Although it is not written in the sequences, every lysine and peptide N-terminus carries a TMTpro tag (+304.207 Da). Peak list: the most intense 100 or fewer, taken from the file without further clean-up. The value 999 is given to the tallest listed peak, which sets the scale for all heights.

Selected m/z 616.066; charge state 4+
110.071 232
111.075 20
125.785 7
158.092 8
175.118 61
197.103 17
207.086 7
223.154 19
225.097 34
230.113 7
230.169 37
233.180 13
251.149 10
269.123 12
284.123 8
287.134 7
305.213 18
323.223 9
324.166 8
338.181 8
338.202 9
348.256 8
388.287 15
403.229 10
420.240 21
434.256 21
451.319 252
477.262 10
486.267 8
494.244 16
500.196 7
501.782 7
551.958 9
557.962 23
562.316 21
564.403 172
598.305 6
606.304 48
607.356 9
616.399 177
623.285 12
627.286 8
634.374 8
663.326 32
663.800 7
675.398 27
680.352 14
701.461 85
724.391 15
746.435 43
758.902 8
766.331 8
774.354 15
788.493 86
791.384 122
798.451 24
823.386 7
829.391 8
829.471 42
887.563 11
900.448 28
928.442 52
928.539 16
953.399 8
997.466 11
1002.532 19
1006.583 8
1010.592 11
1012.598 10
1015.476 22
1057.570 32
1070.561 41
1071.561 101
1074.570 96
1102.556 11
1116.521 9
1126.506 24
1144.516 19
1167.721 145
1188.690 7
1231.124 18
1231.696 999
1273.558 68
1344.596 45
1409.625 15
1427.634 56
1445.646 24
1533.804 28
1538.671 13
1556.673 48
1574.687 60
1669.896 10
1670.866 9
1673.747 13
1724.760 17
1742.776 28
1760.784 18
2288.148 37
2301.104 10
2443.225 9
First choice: DGEGQHSEEATEVSHIK - 0.99
Modifications: only the fixed ones
Source protein: Actin-binding Rho-activating protein (Abra, Q8BUZ1)
Protein positions: 83-99
Taxon: Mus musculus
Measured neutral mass: 2460.235 Da
Peak identities: 451.319: y1, 110.071: Imm-H, 564.403: y2, 791.384: b5, 788.493: y4, 701.461: y3, 1273.558: b9, 1574.687: b12, 1427.634: b11-H2O, 928.442: b6, 606.304: b3, 1556.673: b12-H2O, 1344.596: b10, 225.097: int. HS, 663.326: b4, 900.448: a6, 1742.776: b14-H2O, 1533.804: y11, 1445.646: b11, 1126.506: b8-H2O, 1015.476: b7, 420.240: b1, 111.075: Imm-H 13C, 1144.516: b8, 223.154: int. HI-CO, 305.213: whole tag, 1760.784: b14, 1231.124: prec++, 197.103: int. HS-CO, 774.354: b5-NH3, 1673.747: b13, 997.466: b7-H2O, 887.563: y5, 251.149: int. HI, 477.262: b2, 1670.866: y12, 1116.521: a8, 338.181: int. SHI, 324.166: int. VSH, 663.800: b10-H2O++, 207.086: int. HS-H2O, 1188.690: y8

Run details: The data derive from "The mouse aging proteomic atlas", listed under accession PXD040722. Sample: Mus musculus. Proteomic atlas of aging across eight mouse tissues (aorta, brain, heart, kidney, liver, lung, gastrocnemius muscle, abdominal skin) from male mice aged 6, 15, 24 and 30 months, with 4 biological replicates per age. Whole-tissue lysates and, for five tissues, a low-soluble protein-enriched fraction were analysed with TMT16plex labelling, so each multiplexed run combines all ages. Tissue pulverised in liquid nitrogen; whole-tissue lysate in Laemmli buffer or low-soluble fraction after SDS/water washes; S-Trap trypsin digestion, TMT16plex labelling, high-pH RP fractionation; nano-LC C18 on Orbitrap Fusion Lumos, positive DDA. Sample details: strain: C57BL/6J; genotype: wild type; mixed in run: ages 6, 15, 24 and 30 months. Proteins were digested with trypsin. Data were collected on Orbitrap Fusion Lumos.